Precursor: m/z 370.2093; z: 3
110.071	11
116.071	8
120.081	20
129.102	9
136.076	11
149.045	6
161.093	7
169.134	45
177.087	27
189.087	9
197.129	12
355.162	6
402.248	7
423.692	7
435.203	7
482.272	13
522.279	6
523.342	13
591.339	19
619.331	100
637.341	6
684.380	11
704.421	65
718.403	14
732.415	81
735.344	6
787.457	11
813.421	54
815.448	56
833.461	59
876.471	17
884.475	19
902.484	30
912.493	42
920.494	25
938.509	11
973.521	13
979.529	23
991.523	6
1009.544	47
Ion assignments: 177.087: y2 +SA | 684.380: y6 | 813.421: y7 +E | 912.493: y8 +V | 1009.544: y9 +P | 197.129: b2 +VP | 718.403: b6 | 169.134: a2 | 482.272: int(PVER) | 522.279: int(VERH) | 619.331: int(PVERH) | 732.415: int(PVERHL) | 110.071: Imm-H
Proposed peptide: VPVERHLTSA
Confidence in the match: firm
Elemental formula: C48H81N15O15 | Intensity explained: 49% | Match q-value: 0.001 | Taxon: Homo sapiens | Order not fixed by the main ion series: R5-H6, L7-T8, S9-A10

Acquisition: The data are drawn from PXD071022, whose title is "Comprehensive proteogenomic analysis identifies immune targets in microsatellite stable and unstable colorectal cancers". Organism(s): Homo sapiens. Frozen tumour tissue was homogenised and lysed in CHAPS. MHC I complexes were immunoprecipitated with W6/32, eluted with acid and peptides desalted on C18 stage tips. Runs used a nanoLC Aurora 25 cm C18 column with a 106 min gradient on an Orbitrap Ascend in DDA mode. Recorded for this sample: material: primary tumor tissue (colon); clinical group: colorectal adenocarcinoma; extract: HLA class I peptides (W6/32 immunoprecipitation). Prep note: protease digestion skipped. The experiment used Orbitrap Ascend as its mass spectrometer.